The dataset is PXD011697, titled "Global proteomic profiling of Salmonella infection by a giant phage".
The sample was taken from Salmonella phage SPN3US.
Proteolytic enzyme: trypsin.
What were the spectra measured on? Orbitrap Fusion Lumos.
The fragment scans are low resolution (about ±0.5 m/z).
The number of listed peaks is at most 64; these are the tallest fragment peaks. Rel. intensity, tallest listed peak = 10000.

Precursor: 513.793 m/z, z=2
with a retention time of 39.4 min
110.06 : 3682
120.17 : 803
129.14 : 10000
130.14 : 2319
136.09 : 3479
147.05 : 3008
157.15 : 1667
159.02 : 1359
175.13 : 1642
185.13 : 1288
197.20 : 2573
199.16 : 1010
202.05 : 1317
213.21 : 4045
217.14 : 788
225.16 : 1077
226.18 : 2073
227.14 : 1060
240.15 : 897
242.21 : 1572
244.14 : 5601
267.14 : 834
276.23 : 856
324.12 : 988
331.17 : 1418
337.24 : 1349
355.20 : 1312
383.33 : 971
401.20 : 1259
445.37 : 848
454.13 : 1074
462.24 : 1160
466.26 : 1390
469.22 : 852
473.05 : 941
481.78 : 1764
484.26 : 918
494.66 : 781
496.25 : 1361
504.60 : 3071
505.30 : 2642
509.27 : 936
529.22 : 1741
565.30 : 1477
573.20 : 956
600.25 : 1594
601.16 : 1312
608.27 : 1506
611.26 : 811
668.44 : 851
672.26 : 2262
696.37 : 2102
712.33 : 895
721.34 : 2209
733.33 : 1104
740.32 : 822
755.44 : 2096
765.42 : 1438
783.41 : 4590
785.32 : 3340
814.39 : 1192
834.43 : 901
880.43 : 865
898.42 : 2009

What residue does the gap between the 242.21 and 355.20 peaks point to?
The gap comes to 112.99. The residue that fits is leucine or isoleucine (L/I), residue mass 113.08.

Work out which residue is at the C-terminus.
The residue is glycine (G).

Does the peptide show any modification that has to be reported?
Yes, namely oxidation on M5.

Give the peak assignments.
213.21 = y2, 454.13 = y4, 672.26 = y6, 785.32 = y7, 898.42 = y8, 242.21 = b2, 355.20 = b3, 814.39 = b7, 324.12 = y3-NH3, 225.16 = b2-NH3, 337.24 = b3-H2O, 668.44 = b6-H2O, 504.60 = precursor-H2O 2+, 110.06 = immonium H

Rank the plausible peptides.
1. KLIAM(ox)LQHG [99%]

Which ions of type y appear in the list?
y2, y4, y6, y7 and y8.

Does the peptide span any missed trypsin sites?
1, C-terminal to K1.

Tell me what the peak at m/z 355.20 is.
m/z 355.20, ion b3, the first 3 residues (KLI), charge 1+.

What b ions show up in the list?
b2, b3 and b7.